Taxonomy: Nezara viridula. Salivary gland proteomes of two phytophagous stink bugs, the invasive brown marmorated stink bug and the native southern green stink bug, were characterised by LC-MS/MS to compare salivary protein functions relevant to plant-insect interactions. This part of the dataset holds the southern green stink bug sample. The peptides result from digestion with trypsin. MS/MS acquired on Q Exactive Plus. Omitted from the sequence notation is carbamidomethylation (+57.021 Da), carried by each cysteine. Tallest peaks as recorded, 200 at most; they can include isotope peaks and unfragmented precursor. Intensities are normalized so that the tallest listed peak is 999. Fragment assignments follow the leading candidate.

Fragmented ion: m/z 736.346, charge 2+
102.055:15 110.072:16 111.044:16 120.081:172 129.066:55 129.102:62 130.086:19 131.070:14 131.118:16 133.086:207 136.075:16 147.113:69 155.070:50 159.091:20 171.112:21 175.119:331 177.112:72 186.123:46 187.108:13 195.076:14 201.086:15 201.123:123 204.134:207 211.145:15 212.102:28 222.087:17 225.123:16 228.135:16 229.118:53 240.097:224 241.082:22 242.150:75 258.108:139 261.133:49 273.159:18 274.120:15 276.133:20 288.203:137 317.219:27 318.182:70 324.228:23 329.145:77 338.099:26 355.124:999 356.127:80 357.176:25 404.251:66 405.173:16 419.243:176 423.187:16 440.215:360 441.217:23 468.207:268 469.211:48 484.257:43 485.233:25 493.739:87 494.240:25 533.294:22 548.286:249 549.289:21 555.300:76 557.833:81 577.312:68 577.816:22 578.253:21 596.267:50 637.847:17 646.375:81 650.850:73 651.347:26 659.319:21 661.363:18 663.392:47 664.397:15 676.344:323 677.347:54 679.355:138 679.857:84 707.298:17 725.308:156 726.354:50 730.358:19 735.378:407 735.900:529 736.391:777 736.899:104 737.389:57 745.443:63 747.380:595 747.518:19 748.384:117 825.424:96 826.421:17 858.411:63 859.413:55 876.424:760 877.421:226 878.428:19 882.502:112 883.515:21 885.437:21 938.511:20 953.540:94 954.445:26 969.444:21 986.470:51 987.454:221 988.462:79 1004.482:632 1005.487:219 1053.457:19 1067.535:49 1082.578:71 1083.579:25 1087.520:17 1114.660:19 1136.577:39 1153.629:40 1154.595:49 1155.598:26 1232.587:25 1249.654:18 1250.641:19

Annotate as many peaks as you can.
102.055 immonium E, 175.119 y1, 201.086 int. EA, 201.123 int. DL-28, 212.102 a2, 222.087 b2-18, 229.118 int. DL, 240.097 b2, 242.150 int. LQ, 258.108 int. QE, 288.203 y2, 329.145 int. QEA, 338.099 b3-17, 355.124 b3, 356.127 b3+i, 357.176 int. QDL, 419.243 y3, 440.215 a4, 441.217 a4+i, 468.207 b4, 469.211 b4+i, 485.233 int. QDLQ, 493.739 y8-18^2, 494.240 y8-18^2+i, 548.286 y4, 549.289 y4+i, 578.253 b5-18, 596.267 b5, 659.319 y5-17, 676.344 y5, 677.347 y5+i, 707.298 b6-18, 725.308 b6, 730.358 y6-17, 747.380 y6, 748.384 y6+i, 858.411 y7-18, 859.413 y7-18+i, 876.424 y7, 877.421 y7+i, 878.428 y7+2i, 986.470 y8-18, 987.454 y8-17, 988.462 y8-17+i, 1004.482 y8, 1005.487 y8+i, 1232.587 y10

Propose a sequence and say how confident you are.
(pyro)-QQDLQEAQEMIR
Probability: 99%
Not ruled out: none in contention